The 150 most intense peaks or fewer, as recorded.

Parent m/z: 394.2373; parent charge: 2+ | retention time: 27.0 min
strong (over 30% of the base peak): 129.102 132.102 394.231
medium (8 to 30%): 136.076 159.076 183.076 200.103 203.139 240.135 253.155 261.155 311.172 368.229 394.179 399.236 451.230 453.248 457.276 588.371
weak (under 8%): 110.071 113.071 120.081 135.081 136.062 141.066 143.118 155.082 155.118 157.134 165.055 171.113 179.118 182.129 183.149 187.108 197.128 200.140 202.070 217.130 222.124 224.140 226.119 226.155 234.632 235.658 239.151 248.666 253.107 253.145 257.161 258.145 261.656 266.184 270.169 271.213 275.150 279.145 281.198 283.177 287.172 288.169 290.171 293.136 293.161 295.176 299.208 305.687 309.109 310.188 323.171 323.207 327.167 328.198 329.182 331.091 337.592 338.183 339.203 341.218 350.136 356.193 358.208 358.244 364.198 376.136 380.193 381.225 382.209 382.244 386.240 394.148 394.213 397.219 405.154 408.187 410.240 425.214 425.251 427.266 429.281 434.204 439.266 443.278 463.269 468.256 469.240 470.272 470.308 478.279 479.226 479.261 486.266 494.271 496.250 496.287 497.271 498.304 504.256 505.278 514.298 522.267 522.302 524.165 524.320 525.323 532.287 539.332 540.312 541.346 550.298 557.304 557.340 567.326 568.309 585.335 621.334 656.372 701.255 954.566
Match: AQKAVSAL
Confidence in the match: 99%
Formula: C34H62N10O11
Explained intensity: 31%
Source protein: RNA-binding motif, single-stranded-interacting protein 1 (RBMS1, P29558)
Location: 116-123
Organism: Homo sapiens
Order not shown by the fragments: A1-Q2
Peak identities: y1 at 132.102 | b2-NH3 at 183.076 | b2 at 200.103 | y2 at 203.139 | internal AVS-H2O at 240.135 | internal AVS at 258.145 | y3 at 290.171 | internal KAV at 299.208 | b3-H2O at 310.188 | b3-NH3 at 311.172 | b3 at 328.198 | internal AVSA at 329.182 | b4-H2O at 381.225 | b4-NH3 at 382.209 | internal KAVS at 386.240 | b4 at 399.236 | internal QKAV at 427.266 | a5 at 470.308 | b5 at 498.304 | a6 at 557.340 | b6-H2O at 567.326 | b6-NH3 at 568.309 | b6 at 585.335 | y6 at 588.371 | b7 at 656.372

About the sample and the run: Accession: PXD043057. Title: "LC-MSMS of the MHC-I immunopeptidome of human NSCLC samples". Material from Homo sapiens was analysed. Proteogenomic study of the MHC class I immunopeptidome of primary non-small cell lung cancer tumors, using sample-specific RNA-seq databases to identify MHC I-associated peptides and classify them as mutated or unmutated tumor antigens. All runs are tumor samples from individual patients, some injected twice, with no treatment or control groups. Frozen tumor tissue homogenized in CHAPS lysis buffer; MHC I complexes immunoprecipitated with W6/32 antibody beads, acid-eluted, peptides desalted on C18 stage tips; label-free nanoLC-MS/MS (C18, positive mode) on Q Exactive HF or Orbitrap Exploris 480. Sample details: material: lung tumor tissue; clinical group: non-small cell lung carcinoma; extract: MHC class I immunoprecipitation (W6/32), eluted peptides. No protease digestion was performed before the peptides were measured.